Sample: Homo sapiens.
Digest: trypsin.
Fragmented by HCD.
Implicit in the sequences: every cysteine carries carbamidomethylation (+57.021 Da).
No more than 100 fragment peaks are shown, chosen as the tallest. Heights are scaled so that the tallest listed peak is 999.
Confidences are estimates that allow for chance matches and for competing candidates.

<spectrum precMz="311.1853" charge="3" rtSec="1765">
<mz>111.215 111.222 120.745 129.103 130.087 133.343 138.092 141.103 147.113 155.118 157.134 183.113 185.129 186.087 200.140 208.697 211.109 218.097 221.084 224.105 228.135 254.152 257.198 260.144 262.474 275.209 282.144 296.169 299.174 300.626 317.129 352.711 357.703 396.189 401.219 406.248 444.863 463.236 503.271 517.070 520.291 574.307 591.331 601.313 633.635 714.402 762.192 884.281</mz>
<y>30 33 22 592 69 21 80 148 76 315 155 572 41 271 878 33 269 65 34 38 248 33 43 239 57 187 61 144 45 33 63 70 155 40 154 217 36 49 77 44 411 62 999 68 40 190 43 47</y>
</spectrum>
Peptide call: LNIANMKK
Estimated confidence: 99%
PTMs: none
Calculated mass: 930.5321 Da
Intensity explained: 70%
Bond coverage: 6 of 7
Organism: Homo sapiens
Neutral mass: 930.534 Da
Fragment ions:
147.113 → y1
275.209 → y2
406.248 → y3
520.291 → y4
591.331 → y5
296.169 → y5^2+
352.711 → y6^2+
228.135 → b2
129.103 → y1-H2O
130.087 → y1-NH3
257.198 → y2-H2O
503.271 → y4-NH3
574.307 → y5-NH3
401.219 → y7-NH3^2+
211.109 → b2-NH3
200.140 → a2
157.134 → int IA-CO
185.129 → int IA
186.087 → int AN
260.144 → int MK
299.174 → int NIA
317.129 → int ANM